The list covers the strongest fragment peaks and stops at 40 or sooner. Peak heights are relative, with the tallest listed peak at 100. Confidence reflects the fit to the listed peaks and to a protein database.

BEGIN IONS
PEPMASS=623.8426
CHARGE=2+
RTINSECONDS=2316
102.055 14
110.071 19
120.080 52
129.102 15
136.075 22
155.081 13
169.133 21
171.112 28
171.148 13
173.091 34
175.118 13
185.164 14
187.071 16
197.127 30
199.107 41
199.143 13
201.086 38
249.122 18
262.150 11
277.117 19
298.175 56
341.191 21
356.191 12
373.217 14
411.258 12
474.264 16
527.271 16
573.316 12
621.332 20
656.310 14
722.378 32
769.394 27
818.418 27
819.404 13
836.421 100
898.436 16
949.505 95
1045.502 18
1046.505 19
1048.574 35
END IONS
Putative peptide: TPVINTFTPTR (prob. 0.99)
Molecular formula: C56H91N15O17; Precursor error: -0.9 ppm; Cleavages seen: 9 of 10; Termini: one end was not made by the enzyme
Peaks accounted for:
120.08,imm F
169.13,int PV-CO
171.11,a2
175.12,y1
197.13,int PV
199.11,b2
249.12,int TF
298.18,b3
356.19,y3-NH3
373.22,y3
411.26,b4
474.26,y4
573.32,y10++
621.33,y5
722.38,y6
818.42,y7-H2O
836.42,y7
949.51,y8
1048.57,y9

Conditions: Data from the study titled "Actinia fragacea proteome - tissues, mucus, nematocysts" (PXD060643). Organism of origin: Actinia fragacea. Sample details: extract: SDT buffer protein extract, trypsin digest. Protease: trypsin. Instrument and fragmentation method: Q Exactive HF, HCD.